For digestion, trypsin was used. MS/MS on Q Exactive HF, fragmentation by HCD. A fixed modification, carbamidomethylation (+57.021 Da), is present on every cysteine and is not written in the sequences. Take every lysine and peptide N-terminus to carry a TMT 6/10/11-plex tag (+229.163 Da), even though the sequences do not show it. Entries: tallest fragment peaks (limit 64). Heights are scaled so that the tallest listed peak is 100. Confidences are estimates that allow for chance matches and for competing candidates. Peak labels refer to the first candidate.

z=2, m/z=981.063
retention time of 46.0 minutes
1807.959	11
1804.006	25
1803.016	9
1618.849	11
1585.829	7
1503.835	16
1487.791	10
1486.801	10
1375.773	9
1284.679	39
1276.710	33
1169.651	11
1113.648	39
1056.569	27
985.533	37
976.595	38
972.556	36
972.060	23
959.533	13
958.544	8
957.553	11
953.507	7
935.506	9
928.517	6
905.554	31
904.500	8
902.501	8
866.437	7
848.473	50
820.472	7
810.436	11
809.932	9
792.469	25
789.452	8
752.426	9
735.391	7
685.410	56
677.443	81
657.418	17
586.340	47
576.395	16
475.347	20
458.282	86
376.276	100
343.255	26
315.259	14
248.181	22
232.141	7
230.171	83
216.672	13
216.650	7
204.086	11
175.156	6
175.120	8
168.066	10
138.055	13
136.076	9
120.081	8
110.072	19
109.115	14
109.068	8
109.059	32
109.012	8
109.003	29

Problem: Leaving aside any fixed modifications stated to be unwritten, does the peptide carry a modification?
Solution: Nope.

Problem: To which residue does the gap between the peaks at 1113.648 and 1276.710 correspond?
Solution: The step is 163.062; tyrosine (Y) has residue mass 163.063 and matches it.

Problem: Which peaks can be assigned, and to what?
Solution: y1 +K (376.28) | y2 +V (475.35) | y3 +T (576.40) | y4 +T (677.44) | y5 +D (792.47) | y6 +L (905.55) | y7 +A (976.60) | y8 +H (1113.65) | y9 +Y (1276.71) | y10 +V (1375.77) | y11 +Q (1503.84) | y11(2+) (752.43) | y12(2+) +D (809.93) | b1 +I (343.26) | b2 +D (458.28) | b3 +Q (586.34) | b4 +V (685.41) | b5 +Y (848.47) | b6 +H (985.53) | b7 +A (1056.57) | b8 +L (1169.65) | b9 +D (1284.68) | b12 +TTV (1585.83) | a1 (315.26) | a4 (657.42) | a5 (820.47) | prec-H2O(2+) (972.06) | prec-NH3(2+) (972.56) | imm(H) (110.07) | imm(Y) (136.08) | cleaved tag (230.17) | y12(2+) 13C (810.44)

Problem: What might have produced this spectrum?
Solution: IDQVYHALDTTVK
Confidence: near certain, 99%

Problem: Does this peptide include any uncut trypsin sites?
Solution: No missed sites.

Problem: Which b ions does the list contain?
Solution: b1, b2, b3, b4, b5, b6, b7, b8, b9 and b12.